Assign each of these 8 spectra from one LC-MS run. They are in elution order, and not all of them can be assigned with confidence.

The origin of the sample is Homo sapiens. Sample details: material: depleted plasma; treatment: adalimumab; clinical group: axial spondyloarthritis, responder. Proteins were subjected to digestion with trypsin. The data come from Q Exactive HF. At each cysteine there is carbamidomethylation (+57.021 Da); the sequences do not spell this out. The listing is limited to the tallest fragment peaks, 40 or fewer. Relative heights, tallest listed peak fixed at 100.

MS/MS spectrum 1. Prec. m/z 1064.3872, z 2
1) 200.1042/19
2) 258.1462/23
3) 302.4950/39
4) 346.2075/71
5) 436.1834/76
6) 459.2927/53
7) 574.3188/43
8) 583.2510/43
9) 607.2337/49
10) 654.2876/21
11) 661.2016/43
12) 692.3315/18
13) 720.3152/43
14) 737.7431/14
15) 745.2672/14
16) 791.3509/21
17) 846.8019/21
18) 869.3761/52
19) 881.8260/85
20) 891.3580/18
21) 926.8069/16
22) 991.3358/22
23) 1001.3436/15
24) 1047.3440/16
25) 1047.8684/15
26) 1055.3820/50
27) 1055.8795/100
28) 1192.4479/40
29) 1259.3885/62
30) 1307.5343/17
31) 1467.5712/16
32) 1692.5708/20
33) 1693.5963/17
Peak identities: 436.1834 = y3 | 583.2510 = y4 | 654.2876 = y5 | 869.3761 = y7 | 1307.5343 = y11 | 1467.5712 = y12 | 661.2016 = b6 | 1259.3885 = b11 | 737.7431 = b13²⁺ | 1692.5708 = b15 | 846.8019 = b15²⁺ | 926.8069 = b16²⁺ | 991.3358 = b17²⁺ | 258.1462 = y2-H2O | 1055.3820 = prec-H2O²⁺ | 1055.8795 = prec-NH3²⁺ | 200.1042 = internal QA
Rank 1: YSDASDCHGEDSQAFCEK + a sodium ion in place of a proton (+21.982 Da) (site open)
Confidence: low, 40%

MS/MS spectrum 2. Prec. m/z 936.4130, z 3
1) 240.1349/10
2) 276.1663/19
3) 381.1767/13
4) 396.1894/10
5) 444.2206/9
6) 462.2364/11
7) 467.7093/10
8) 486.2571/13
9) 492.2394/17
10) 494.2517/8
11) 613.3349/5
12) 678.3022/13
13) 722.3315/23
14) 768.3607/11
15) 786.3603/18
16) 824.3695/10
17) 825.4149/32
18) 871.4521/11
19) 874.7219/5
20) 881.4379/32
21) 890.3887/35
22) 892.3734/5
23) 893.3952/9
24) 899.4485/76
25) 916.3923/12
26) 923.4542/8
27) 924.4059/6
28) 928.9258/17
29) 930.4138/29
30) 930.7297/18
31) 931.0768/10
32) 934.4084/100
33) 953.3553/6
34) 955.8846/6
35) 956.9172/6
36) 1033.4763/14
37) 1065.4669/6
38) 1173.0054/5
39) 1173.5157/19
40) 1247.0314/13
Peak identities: 613.3349 = y5 | 825.4149 = y7 | 1065.4669 = y18²⁺ | 1173.5157 = y20²⁺ | 1247.0314 = y21²⁺ | 893.3952 = y23³⁺ | 462.2364 = b4 | 678.3022 = b6 | 934.4084 = b16²⁺ | 444.2206 = b4-H2O | 930.4138 = prec-H2O³⁺ | 930.7297 = prec-NH3³⁺
Rank 1: EGKFTDSENVCQ[Deamidated]ERDADPDTFFAK
Confidence: low, 45%
Runners-up: EGKFTDSEN[Deamidated]VCQERDADPDTFFAK (very low, 30%); EGKFTDSENVCQERDADPDTFFAK with an M+1 precursor (very low, 10%)

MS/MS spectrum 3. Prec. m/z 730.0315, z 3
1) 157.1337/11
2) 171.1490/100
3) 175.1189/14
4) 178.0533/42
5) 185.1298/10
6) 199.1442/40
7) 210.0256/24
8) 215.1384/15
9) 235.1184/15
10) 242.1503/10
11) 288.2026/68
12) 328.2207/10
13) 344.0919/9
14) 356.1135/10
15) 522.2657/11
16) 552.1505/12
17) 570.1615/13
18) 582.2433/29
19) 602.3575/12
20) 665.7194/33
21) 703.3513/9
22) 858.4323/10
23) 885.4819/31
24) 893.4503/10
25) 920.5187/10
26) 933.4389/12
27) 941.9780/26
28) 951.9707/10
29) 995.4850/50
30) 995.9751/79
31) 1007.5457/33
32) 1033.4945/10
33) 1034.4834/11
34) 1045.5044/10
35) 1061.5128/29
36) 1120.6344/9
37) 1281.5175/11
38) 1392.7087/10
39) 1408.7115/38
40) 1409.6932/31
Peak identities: 175.1189 = y1 | 288.2026 = y2 | 602.3575 = y5 | 885.4819 = y7 | 1408.7115 = y11 | 858.4323 = y14²⁺ | 995.4850 = y17²⁺ | 199.1442 = b2 | 171.1490 = a2
Rank 1: VVGGCVAHPHSW[Oxidation]PWQVSLR
Confidence: very low, 35%

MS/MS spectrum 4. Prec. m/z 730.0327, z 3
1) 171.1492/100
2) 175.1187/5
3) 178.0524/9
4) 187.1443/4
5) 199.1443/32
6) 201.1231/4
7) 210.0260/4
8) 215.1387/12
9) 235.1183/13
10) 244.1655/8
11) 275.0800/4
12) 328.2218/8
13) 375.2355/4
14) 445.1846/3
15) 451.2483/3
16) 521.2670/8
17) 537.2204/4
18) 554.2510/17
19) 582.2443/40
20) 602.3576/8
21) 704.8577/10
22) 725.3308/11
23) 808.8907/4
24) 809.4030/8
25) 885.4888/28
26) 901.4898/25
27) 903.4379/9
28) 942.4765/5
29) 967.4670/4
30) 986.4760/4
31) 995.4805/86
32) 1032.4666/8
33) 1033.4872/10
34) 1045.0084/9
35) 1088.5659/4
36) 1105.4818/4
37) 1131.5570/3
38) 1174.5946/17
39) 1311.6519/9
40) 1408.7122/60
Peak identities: 175.1187 = y1 | 375.2355 = y3 | 602.3576 = y5 | 901.4898 = y7 | 451.2483 = y7²⁺ | 1174.5946 = y9 | 1311.6519 = y10 | 1408.7122 = y11 | 704.8577 = y11²⁺ | 995.4805 = y17²⁺ | 1045.0084 = y18²⁺ | 199.1443 = b2 | 986.4760 = y17-H2O²⁺ | 171.1492 = a2 | 201.1231 = internal SL | 235.1183 = internal HP | 275.0800 = internal GGC
Rank 1: VVGGCVAHPHSWPW[Oxidation]QVSLR
Confidence: moderate, 65%
Runners-up: VVGGCVAHPHSWP[Oxidation]WQVSLR (very low, 5%)
The fragments leave the site open.

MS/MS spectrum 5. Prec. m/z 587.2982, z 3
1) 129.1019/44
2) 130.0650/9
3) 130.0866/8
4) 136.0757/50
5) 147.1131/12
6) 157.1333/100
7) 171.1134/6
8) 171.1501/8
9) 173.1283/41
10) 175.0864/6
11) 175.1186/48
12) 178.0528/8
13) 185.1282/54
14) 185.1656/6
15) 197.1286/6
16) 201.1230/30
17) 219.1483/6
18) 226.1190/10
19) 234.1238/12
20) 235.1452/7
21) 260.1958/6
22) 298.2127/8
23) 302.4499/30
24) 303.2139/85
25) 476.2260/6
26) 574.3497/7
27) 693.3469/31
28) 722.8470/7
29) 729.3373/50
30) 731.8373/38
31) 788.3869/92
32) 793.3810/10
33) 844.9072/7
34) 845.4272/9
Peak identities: 175.1186 = y1 | 303.2139 = y2 | 731.8373 = y13²⁺ | 788.3869 = y14²⁺ | 185.1282 = b2 | 298.2127 = b3 | 793.3810 = b15²⁺ | 157.1333 = a2 | 136.0757 = imm. Y
Rank 1: ALLAYAFALAGNQDKR, carrying a calcium ion in place of two protons (+37.947 Da) at an undetermined site
Confidence: very low, 35%

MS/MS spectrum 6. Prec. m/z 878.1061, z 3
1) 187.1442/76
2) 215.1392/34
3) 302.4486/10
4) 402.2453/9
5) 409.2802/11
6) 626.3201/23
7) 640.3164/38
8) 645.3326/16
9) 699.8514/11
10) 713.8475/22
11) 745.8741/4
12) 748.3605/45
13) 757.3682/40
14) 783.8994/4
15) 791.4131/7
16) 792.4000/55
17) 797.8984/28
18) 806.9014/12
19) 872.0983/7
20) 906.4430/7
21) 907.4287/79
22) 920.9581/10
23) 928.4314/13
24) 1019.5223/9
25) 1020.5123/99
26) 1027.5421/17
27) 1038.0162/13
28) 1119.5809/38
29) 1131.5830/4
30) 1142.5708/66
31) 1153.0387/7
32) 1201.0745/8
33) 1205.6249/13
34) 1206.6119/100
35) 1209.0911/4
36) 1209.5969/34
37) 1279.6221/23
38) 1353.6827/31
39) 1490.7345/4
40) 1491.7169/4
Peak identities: 402.2453 = y3 | 645.3326 = y5 | 792.4000 = y6 | 907.4287 = y7 | 1020.5123 = y8 | 1119.5809 = y9 | 1206.6119 = y10 | 1353.6827 = y11 | 1490.7345 = y12 | 745.8741 = y12²⁺ | 1038.0162 = y17²⁺ | 1153.0387 = y19²⁺ | 1209.5969 = y20²⁺ | 215.1392 = b2 | 1027.5421 = b9 | 1142.5708 = b10 | 1279.6221 = b11 | 640.3164 = b11²⁺ | 713.8475 = b12²⁺ | 757.3682 = b13²⁺ | 806.9014 = b14²⁺ | 920.9581 = b16²⁺ | 1201.0745 = y20-NH3²⁺ | 748.3605 = b13-H2O²⁺ | 797.8984 = b14-H2O²⁺ | 187.1442 = a2 | 872.0983 = prec-H2O³⁺
Rank 1: TILDDLRAEDHFSVIDFNQ[Deamidated]NIR
Confidence: moderate, 75%
Runners-up: TILDDLRAEDHFSVIDFN[Deamidated]QNIR (very low, 25%)
The fragments leave the site open.

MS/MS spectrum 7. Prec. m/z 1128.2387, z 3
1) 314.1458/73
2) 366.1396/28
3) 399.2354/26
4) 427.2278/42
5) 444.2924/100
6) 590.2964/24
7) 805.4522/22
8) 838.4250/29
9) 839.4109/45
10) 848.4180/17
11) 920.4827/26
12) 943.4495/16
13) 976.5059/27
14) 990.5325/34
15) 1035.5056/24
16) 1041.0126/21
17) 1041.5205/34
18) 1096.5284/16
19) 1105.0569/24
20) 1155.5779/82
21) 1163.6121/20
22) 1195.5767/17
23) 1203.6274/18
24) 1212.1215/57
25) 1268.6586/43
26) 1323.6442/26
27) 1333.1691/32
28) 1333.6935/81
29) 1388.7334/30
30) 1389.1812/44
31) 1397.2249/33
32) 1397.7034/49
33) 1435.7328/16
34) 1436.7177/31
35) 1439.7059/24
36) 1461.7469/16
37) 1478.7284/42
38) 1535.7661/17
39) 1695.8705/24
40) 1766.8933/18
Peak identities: 444.2924 = y4 | 805.4522 = y7 | 920.4827 = y8 | 1035.5056 = y9 | 1163.6121 = y10 | 1333.6935 = y12 | 1461.7469 = y13 | 1695.8705 = y15 | 1766.8933 = y16 | 976.5059 = y18²⁺ | 1041.0126 = y19²⁺ | 1105.0569 = y20²⁺ | 1155.5779 = y21²⁺ | 1212.1215 = y22²⁺ | 1268.6586 = y23²⁺ | 1333.1691 = y24²⁺ | 1397.2249 = y25²⁺ | 1478.7284 = y26²⁺ | 314.1458 = b3 | 427.2278 = b4 | 590.2964 = b5 | 1096.5284 = y20-NH3²⁺ | 943.4495 = b8-NH3 | 399.2354 = a4 | 1041.5205 = y19²⁺+i
Rank 1: AQNLYQELLTQEGQASFQGLKDN[Deamidated]VFDGLVR
Confidence: very high, 98%

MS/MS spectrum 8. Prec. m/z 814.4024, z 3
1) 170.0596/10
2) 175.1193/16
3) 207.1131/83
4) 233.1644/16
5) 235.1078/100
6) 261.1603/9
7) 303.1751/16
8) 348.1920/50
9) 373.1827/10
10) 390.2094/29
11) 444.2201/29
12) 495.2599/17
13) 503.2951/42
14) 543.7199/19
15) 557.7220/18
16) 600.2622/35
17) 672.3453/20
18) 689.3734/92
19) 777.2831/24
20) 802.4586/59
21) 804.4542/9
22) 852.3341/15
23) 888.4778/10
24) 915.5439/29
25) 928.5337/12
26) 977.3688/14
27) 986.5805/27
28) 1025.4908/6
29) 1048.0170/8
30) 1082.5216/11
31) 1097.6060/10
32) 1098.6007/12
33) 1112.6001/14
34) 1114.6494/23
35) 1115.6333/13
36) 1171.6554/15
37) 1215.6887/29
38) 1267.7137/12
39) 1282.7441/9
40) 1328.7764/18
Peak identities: 175.1193 = y1 | 303.1751 = y2 | 390.2094 = y3 | 503.2951 = y4 | 689.3734 = y5 | 802.4586 = y6 | 915.5439 = y7 | 986.5805 = y8 | 1114.6494 = y9 | 1215.6887 = y10 | 1328.7764 = y11 | 235.1078 = b2 | 348.1920 = b3 | 495.2599 = b4 | 373.1827 = y3-NH3 | 672.3453 = y5-NH3 | 1097.6060 = y9-NH3 | 207.1131 = a2 | 233.1644 = internal IF-CO | 261.1603 = internal IF | 1098.6007 = y9-NH3+i
Rank 1: AYIFIDEAHITQALIWLSQR + an iron(III) ion in place of three protons (+52.911 Da) (site open)
Confidence: high, 90%